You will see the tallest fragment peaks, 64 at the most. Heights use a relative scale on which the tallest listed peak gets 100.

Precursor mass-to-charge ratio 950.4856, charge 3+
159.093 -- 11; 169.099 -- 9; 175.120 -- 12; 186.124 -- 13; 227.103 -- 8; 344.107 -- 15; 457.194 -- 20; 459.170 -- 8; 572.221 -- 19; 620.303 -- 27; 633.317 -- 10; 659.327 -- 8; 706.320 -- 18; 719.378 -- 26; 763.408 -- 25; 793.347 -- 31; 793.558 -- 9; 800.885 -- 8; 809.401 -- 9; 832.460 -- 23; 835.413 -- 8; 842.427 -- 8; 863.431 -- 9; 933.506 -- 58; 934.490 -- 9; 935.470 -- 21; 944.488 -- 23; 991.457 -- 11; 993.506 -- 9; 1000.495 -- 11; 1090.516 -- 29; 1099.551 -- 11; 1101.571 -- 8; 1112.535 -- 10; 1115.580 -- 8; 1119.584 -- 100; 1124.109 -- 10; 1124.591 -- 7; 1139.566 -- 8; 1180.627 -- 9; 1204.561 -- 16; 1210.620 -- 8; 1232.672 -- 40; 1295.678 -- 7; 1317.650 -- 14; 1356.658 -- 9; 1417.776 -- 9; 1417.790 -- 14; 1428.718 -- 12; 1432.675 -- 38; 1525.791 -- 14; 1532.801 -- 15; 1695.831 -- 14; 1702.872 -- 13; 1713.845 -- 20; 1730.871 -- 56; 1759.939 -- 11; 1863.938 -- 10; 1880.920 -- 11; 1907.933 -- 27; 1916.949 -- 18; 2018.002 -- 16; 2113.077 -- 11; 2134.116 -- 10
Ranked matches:
* RNQSFC(+57.02)PTVNLDK(+57.02)LWTLVSEQTR: 90%
Mods: carbamidomethylation on C6 and carbamidomethylation on K13; Molecular formula: C123H197N37O39S; Monoisotopic mass: 2848.4290 Da; Matched intensity: 63%; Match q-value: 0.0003; From protein: Large ribosomal subunit protein uL15 (RPL27A, P46776); Organism: Homo sapiens; Precursor neutral mass: 2848.435 Da; Residues the ladder does not order: R1-F5, P7-T8, S19-T22
Identified fragments: 159.093 immonium W | 175.120 y1 | 620.303 y5 | 633.317 b5 | 659.327 b11^2 | 719.378 y6 | 793.347 b6 | 800.885 b13-NH3^2 | 809.401 b13^2 | 832.460 y7 | 933.506 y8 | 944.488 precursor-H2O^3 | 991.457 b8 | 1000.495 b16-H2O^2 | 1090.516 b9 | 1101.571 y9-H2O | 1115.580 b18^2 | 1119.584 y9 | 1204.561 b10 | 1232.672 y10 | 1317.650 b11 | 1417.776 y11 | 1432.675 b12 | 1532.801 y12 | 1702.872 a14 | 1713.845 b14-NH3 | 1730.871 b14 | 1759.939 y14 | 1916.949 b15 | 2018.002 b16 | 2113.077 b17-H2O

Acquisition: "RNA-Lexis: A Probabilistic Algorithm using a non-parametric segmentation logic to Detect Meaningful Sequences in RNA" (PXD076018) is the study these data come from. The sample derives from Homo sapiens. Digestion enzyme: trypsin. Run on Orbitrap Exploris 480. Fragment m/z values are singly charged equivalents where a charge could be assigned, and as recorded otherwise.